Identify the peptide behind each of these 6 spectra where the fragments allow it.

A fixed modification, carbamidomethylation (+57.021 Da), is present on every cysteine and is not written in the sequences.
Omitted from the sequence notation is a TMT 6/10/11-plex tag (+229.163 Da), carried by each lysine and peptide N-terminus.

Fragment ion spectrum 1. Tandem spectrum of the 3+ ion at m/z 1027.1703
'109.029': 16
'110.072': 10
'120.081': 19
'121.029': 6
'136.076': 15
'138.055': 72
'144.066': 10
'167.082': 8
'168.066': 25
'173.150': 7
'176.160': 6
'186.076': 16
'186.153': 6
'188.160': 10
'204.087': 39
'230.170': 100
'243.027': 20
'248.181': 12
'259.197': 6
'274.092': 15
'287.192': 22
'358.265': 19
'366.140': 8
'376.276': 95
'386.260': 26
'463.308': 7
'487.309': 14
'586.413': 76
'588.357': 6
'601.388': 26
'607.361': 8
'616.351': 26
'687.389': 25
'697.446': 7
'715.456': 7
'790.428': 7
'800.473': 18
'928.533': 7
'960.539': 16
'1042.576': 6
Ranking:
  GVTEAIQNFSFRS[Phospho]QEDMNEPLK picked at isotope +1 (0.70)
  GVTEAIQNFS[Phospho]FRSQEDMNEPLK picked at isotope +1 (0.30)
Peak annotations, taking the likeliest candidate:
| m/z | ion |
|---|---|
| 230.170 | intact tag |
| 376.276 | y(1) |
| 586.413 | y(3) |
| 386.260 | b(2) |
| 616.351 | b(4) |
| 687.389 | b(5) |
| 287.192 | b(1) |
| 358.265 | a(2) |
| 120.081 | Imm-F |
| 800.473 | b(6) |
| 960.539 | y(6) |
| 487.309 | b(3) |
| 928.533 | b(7) |
| 715.456 | y(4) |
| 790.428 | b(12)²⁺ |
| 697.446 | y(4)-H2O |
| 1042.576 | b(8) |
| 259.197 | a(1) |
| 588.357 | a(4) |

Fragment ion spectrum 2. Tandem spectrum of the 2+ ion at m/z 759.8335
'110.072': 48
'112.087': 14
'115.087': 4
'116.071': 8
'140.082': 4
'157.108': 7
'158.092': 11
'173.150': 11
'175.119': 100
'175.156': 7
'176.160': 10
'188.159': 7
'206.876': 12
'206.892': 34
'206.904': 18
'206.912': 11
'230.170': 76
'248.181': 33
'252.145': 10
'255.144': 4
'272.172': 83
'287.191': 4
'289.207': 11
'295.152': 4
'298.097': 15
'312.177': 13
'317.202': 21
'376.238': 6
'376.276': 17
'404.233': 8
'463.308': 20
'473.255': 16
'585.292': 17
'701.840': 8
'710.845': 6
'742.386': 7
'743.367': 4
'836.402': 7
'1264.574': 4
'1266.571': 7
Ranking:
  SSS[Phospho]FSELCHR (0.70)
  SSSFS[Phospho]ELCHR (0.25)
Peak annotations, taking the likeliest candidate:
| m/z | ion |
|---|---|
| 175.119 | y(1) |
| 230.170 | intact tag |
| 110.072 | Imm-H |
| 317.202 | b(1) |
| 585.292 | y(4) |
| 473.255 | b(3)-H3PO4 |
| 112.087 | Imm-R-NH3 |
| 312.177 | y(2) |
| 158.092 | y(1)-NH3 |
| 289.207 | a(1) |
| 404.233 | b(2) |
| 836.402 | b(6)-H3PO4 |
| 157.108 | y(1)-H2O |
| 710.845 | precursor-H3PO4²⁺ |
| 376.238 | a(2) |
| 295.152 | y(2)-NH3 |

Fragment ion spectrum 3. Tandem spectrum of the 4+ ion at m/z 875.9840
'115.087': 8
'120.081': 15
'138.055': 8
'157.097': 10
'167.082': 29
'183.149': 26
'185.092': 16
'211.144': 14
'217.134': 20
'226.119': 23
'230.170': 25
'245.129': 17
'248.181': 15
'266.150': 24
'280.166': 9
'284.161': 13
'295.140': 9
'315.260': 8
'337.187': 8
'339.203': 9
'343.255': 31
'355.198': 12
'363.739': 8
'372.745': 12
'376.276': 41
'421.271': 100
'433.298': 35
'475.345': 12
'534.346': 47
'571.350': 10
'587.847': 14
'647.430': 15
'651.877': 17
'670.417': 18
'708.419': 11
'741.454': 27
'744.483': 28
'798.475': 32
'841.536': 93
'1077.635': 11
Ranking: unidentified

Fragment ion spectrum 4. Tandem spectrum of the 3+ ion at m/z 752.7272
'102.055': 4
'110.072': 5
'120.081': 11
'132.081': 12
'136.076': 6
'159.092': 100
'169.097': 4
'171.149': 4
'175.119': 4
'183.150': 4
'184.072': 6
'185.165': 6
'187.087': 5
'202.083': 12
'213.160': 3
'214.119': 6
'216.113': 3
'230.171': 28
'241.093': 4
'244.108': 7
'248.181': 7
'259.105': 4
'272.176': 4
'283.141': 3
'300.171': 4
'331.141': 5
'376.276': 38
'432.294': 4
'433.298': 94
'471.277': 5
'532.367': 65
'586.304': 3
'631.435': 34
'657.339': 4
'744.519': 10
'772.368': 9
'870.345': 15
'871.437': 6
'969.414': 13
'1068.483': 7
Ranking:
  SAT[Phospho]DADVVNSGWLVVGK (0.80)
  S[Phospho]ATDADVVNSGWLVVGK (0.20)
Peak annotations, taking the likeliest candidate:
| m/z | ion |
|---|---|
| 159.092 | Imm-W |
| 433.298 | y(2) |
| 532.367 | y(3) |
| 376.276 | y(1) |
| 631.435 | y(4) |
| 230.171 | intact tag |
| 870.345 | b(6) |
| 969.414 | b(7) |
| 202.083 | int(NS) |
| 744.519 | y(5) |
| 772.368 | b(6)-H3PO4 |
| 244.108 | int(GW) |
| 1068.483 | b(8) |
| 184.072 | int(NS-H2O) |
| 871.437 | b(7)-H3PO4 |
| 214.119 | int(VN) |
| 185.165 | int(LV-CO) |
| 471.277 | b(3)-H3PO4 |
| 331.141 | int(SGW) |
| 272.176 | int(WL-CO) |
| 259.105 | int(NSG) |
| 241.093 | int(NSG-H2O) |
| 300.171 | int(WL) |
| 657.339 | b(5)-H3PO4 |
| 586.304 | b(4)-H3PO4 |
| 213.160 | int(LV) |
| 216.113 | int(GW-CO) |

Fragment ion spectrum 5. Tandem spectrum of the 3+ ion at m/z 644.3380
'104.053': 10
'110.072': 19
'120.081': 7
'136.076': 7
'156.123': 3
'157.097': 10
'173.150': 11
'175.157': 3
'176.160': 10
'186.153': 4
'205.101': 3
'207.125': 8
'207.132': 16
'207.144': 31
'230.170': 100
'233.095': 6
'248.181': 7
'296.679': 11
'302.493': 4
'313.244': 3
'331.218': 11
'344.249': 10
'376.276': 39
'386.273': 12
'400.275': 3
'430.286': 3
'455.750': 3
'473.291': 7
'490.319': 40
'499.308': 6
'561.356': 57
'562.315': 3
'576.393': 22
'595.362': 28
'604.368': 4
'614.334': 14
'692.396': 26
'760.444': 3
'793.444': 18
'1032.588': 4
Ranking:
  RHS[Phospho]FTSLTMANK (0.85)
  RHSFTS[Phospho]LTMANK (0.05)
  RHSFT[Phospho]SLTMANK (0.05)
Share of listed intensity explained: 60%
Bonds covered: 6 of 11
Peak annotations, taking the likeliest candidate:
| m/z | ion |
|---|---|
| 230.170 | intact tag |
| 561.356 | y(3) |
| 490.319 | y(2) |
| 376.276 | y(1) |
| 692.396 | y(4) |
| 110.072 | Imm-H |
| 793.444 | y(5) |
| 386.273 | b(1) |
| 296.679 | b(3)-H3PO4²⁺ |
| 104.053 | Imm-M |
| 120.081 | Imm-F |
| 473.291 | y(2)-NH3 |
| 233.095 | int(TM) |
| 205.101 | int(TM-CO) |

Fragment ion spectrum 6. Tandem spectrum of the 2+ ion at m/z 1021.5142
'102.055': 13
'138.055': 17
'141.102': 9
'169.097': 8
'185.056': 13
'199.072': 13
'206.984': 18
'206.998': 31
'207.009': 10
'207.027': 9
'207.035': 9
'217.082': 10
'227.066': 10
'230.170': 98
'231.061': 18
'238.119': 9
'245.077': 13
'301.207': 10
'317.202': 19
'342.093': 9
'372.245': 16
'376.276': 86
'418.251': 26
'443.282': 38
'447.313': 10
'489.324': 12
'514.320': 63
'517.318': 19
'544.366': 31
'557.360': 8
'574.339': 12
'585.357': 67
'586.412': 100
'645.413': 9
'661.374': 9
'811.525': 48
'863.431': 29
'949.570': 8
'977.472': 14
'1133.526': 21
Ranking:
  STVGSSDNSS[Phospho]PQPLK (0.90)
  STVGSSDNS[Phospho]SPQPLK (0.10)
Share of listed intensity explained: 51%
Bonds covered: 10 of 14
Peak annotations, taking the likeliest candidate:
| m/z | ion |
|---|---|
| 586.412 | y(3) |
| 230.170 | intact tag |
| 376.276 | y(1) |
| 811.525 | y(5) |
| 863.431 | b(7) |
| 418.251 | b(2) |
| 1133.526 | b(10)-H3PO4 |
| 517.318 | b(3) |
| 317.202 | b(1) |
| 977.472 | b(8) |
| 574.339 | b(4) |
| 489.324 | a(3) |
| 661.374 | b(5) |

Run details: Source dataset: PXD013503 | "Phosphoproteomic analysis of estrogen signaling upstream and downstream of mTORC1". Organism: Homo sapiens. Note that the instrument was Q Exactive.